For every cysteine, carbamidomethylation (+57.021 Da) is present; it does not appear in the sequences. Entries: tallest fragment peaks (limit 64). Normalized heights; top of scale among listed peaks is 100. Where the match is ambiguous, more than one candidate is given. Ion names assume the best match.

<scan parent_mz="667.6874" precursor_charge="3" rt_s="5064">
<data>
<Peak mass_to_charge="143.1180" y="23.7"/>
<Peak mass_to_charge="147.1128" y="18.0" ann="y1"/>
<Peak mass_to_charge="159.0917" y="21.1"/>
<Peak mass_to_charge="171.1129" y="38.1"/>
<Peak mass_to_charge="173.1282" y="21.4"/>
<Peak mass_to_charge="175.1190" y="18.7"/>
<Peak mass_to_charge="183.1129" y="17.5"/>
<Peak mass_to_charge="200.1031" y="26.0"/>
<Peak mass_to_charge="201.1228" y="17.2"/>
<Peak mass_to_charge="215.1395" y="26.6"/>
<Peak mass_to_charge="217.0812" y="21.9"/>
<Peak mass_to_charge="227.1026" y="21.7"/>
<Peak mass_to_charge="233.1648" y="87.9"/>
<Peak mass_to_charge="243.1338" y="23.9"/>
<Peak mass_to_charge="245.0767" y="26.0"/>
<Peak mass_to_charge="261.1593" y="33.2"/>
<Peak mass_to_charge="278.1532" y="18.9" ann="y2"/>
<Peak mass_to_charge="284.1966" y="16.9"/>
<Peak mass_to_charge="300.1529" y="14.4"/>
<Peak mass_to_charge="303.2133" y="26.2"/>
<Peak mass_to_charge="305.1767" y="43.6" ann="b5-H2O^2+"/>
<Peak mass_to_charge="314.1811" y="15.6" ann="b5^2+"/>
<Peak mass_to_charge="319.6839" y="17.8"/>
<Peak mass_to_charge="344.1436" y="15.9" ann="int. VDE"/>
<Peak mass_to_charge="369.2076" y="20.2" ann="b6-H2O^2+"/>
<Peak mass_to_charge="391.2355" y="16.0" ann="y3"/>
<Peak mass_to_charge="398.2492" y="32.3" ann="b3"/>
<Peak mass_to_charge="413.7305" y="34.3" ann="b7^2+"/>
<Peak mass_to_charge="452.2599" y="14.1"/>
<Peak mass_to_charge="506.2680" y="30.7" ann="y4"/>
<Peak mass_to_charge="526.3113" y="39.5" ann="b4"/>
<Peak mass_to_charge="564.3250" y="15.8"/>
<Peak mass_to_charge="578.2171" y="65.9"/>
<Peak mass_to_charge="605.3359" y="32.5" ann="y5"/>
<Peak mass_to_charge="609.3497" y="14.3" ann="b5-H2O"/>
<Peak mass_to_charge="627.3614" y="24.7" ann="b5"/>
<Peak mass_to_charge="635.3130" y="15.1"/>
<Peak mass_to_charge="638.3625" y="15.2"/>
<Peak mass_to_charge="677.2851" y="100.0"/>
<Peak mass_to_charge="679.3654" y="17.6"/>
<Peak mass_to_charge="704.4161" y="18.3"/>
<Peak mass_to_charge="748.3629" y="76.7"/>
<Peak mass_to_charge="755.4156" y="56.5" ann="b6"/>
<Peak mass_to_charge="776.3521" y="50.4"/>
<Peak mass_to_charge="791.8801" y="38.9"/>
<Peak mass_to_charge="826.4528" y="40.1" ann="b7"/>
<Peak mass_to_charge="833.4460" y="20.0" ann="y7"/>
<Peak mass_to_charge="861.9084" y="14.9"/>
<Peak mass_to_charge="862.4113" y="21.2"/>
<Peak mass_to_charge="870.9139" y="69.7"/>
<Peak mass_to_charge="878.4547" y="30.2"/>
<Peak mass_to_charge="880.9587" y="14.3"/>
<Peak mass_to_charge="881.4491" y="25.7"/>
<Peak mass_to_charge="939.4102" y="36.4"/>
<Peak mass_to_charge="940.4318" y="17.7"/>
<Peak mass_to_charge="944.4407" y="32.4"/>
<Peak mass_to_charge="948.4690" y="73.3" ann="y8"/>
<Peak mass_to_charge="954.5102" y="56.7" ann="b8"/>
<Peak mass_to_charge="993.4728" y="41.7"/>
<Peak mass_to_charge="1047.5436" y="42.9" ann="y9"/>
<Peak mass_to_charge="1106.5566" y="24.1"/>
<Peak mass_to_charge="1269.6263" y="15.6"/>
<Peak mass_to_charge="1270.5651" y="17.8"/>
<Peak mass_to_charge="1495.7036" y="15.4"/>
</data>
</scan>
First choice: RLQQTQAQVDEVVDIMK, probability 99%
Molecular formula: C84H145N25O29S
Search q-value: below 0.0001
Protein's organism: Nematostella vectensis
Measured neutral mass: 2000.040 Da
Another precursor seems to contribute: IFGTSPEYIDNAENRFK, charge 3, m/z 667.66; its peaks: 261.1593 = b2, 564.3250 = y4, 993.4728 = y8, 1106.5566 = y9, 1269.6263 = y10

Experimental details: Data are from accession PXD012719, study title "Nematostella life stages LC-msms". The biological material was derived from Nematostella vectensis. Digestion was done with trypsin. Fragmentation: HCD; instrument: Q Exactive.